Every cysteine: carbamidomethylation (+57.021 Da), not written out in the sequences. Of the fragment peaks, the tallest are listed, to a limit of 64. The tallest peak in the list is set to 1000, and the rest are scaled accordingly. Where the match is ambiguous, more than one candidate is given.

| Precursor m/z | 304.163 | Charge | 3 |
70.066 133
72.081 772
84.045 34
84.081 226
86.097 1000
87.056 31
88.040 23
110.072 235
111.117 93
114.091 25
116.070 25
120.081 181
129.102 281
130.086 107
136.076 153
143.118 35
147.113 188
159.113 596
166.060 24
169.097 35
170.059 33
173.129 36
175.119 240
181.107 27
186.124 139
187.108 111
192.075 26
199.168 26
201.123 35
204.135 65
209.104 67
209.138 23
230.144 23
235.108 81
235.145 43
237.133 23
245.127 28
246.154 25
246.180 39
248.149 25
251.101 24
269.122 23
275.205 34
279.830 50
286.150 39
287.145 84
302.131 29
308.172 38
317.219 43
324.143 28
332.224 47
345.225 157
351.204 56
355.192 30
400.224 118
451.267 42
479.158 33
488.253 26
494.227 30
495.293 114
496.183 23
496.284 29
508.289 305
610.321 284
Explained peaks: {"147.113": "y1", "204.135": "y2", "495.293": "y4", "248.149": "y4++", "610.321": "y5", "129.102": "y1-H2O", "130.086": "y1-NH3", "186.124": "y2-H2O", "187.108": "y2-NH3", "84.081": "imm K-NH3", "88.040": "imm D", "136.076": "imm Y"}
Rank 1: SRGDKYGK
P(correct): 90%
Chemical formula: C38H63N13O13
Calculated mass: 909.4668 Da
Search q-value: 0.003
Protein match: Probable cysteine--tRNA ligase, mitochondrial (CARS2, Q9HA77)
Residues: 199-206
Neutral mass: 909.467 Da
Stretches of unproven order: S1-G3, K5-Y6

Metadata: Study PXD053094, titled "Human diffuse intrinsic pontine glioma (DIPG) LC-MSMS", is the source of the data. Material from Homo sapiens was analysed. Sample details: material: anti-Flag immunoprecipitate from whole-cell lysate; extract: Flag affinity pull-down, SDS-PAGE gel bands. The proteins had been digested by trypsin. The fragmentation method was HCD, and the measurements were made on Q Exactive HF.